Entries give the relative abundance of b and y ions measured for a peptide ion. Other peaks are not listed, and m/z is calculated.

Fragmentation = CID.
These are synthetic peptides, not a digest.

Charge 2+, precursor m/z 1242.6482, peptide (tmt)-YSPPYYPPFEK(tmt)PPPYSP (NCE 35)
393.2336 6 b1
463.2187 3 y4
480.2656 23 b2
560.2715 16 y5
572.3160 3 y8++
577.3184 1 b3
657.3243 62 y6
674.3711 2 b4
742.9030 6 y11++
837.4344 23 b5
905.9663 2 y13++
914.4897 42 b11++
954.4927 3 y14++
963.0161 19 b12++
1000.4977 100 b6
1003.0190 53 y15++
1011.5425 4 b13++
1014.5822 16 y7
1046.5350 5 y16++
1097.5505 4 b7
1141.6006 19 b15++
1143.6248 3 y8
1185.1166 51 b16++
1194.6033 5 b8
1290.6931 2 y9
1341.6716 5 b9
1387.7460 7 y10
1470.7142 14 b10
1484.7987 93 y11
1647.8621 7 y12
1810.9253 1 y13
1827.9722 61 b11
1907.9781 3 y14
1925.0249 4 b12

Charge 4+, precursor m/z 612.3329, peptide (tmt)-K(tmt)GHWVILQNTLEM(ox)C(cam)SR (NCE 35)
262.1510 2 y2
349.6335 3 y5++
356.2236 3 b5+++
391.2579 2 b3++
393.9183 9 b6+++
406.1755 6 y6++
422.1816 8 y3
431.6130 11 b7+++
456.6993 3 y7++
474.2992 28 b8+++
484.2975 3 b4++
512.3135 27 b9+++
513.7208 5 y8++
533.8317 9 b5++
545.9960 100 b10+++
569.2170 39 y4
577.7501 56 y9++
583.6907 12 b11+++
587.4281 16 b1
590.3738 52 b6++
620.6345 8 y15+++
626.7049 12 b12+++
634.2921 3 y10++
644.4496 3 b2
646.9158 19 b7++
675.7167 12 b13+++
690.8342 5 y11++
698.2596 55 y5
710.9451 28 b8++
729.0602 5 b14+++
740.3683 6 y12++
758.0709 8 b15+++
767.9666 23 b9++
811.3437 25 y6
818.4904 19 b10++
875.0324 8 b11++
912.3914 5 y7
939.5537 2 b12++
1026.4343 5 y8
1066.6562 12 b5

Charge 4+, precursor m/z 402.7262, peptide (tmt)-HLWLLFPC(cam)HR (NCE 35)
175.1190 8 y1
184.1182 2 b1++
239.4481 2 y5+++
240.6602 6 b2++
277.1428 1 y6+++
285.1343 75 y4++
312.1779 27 y2
314.8375 2 y7+++
333.6999 61 b3++
358.6685 35 y5++
367.2291 57 b1
376.8639 15 y8+++
390.2419 94 b4++
414.5586 15 y9+++
415.2105 18 y6++
446.7840 56 b5++
472.2085 100 y3
478.5953 3 b9+++
480.3132 27 b2
520.3182 31 b6++
564.7922 18 y8++
569.2613 80 y4
621.3342 3 y9++
648.8599 2 b8++
666.3925 7 b3
716.3297 12 y5
717.3893 5 b9++
779.4766 13 b4
829.4138 3 y6
892.5606 6 b5

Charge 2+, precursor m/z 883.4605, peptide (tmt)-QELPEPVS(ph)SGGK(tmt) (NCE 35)
358.2288 13 b1
376.2757 35 y1
433.2972 8 y2
487.2714 32 b2
490.3187 5 y3
535.2601 1 y8++
577.3507 23 y4
583.7864 3 y9++
600.3555 99 b3
640.3285 5 y10++
697.4082 10 b4
704.8497 2 y11++
744.3491 7 y5
826.4508 92 b5
843.4175 100 y6
940.4702 25 y7
1022.5720 8 b7
1069.5128 50 y8
1166.5656 33 y9
1189.5703 1 b8
1276.6024 1 b9
1279.6497 8 y10
1333.6238 1 b10
1390.6453 6 b11
1408.6923 3 y11

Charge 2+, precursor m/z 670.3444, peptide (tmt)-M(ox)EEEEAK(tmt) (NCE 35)
376.2757 37 y1
377.2056 27 b1
417.7239 2 y5++
447.3128 100 y2
482.2452 2 y6++
506.2482 34 b2
576.3555 66 y3
635.2908 26 b3
705.3980 57 y4
764.3334 32 b4
834.4406 56 y5
893.3760 51 b5
963.4832 50 y6
964.4131 36 b6

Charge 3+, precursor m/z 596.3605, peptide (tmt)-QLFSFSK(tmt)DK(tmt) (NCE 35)
188.6415 2 y1++
358.2288 36 b1
376.2757 73 y1
424.7839 7 y3++
468.2999 16 y4++
471.3128 23 b2
491.3027 11 y2
541.8342 13 y5++
585.3502 20 y6++
618.3813 14 b3
648.8895 13 b7++
658.8843 39 y7++
705.4133 7 b4
706.4030 100 b8++
715.4264 65 y8++
848.5605 2 y3
852.4817 4 b5
935.5926 3 y4
939.5137 3 b6
1082.6610 2 y5
1169.6930 2 y6

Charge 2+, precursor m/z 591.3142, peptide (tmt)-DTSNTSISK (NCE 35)
234.1448 47 y2
345.1971 20 b1
347.2289 13 y3
434.2609 20 y4
533.2769 27 b3
535.3086 20 y5
647.3198 20 b4
736.3835 7 y7
748.3675 20 b5
835.3995 87 b6
837.4312 13 y8
948.4836 100 b7
1035.5156 47 b8